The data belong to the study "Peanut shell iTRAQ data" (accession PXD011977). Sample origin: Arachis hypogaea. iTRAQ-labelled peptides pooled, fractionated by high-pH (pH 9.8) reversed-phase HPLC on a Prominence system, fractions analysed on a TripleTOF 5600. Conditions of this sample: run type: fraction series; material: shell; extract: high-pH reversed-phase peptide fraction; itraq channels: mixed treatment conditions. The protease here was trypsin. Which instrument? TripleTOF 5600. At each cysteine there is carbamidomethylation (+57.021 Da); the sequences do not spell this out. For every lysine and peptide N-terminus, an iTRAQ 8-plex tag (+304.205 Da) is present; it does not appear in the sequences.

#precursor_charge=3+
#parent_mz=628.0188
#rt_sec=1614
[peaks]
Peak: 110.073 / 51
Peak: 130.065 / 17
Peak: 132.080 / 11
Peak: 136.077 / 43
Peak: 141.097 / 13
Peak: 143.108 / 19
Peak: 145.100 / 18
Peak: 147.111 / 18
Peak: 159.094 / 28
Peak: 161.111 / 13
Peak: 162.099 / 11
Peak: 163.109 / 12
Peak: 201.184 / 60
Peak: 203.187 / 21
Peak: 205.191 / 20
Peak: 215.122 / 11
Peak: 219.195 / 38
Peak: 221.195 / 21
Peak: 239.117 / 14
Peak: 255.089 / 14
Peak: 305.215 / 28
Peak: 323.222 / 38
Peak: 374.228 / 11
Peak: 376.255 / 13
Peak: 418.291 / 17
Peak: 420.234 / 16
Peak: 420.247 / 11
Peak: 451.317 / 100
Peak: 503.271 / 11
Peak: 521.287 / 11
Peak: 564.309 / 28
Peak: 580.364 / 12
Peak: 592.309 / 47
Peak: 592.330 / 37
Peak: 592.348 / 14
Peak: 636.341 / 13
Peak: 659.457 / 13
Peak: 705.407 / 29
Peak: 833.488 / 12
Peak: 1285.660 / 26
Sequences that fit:
#1 DTAIQQIVEEK (prob. 99%)
Modified residues: only the fixed ones; Calculated mass: 1881.0669 Da; Cleavages seen: 6 of 10; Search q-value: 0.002; Observed mass: 1881.035 Da
Peaks accounted for: 451.317 is y1; 592.330 is b3; 705.407 is b4; 305.215 is intact tag; 420.234 is b1; 580.364 is y2; 503.271 is b2-H2O; 521.287 is b2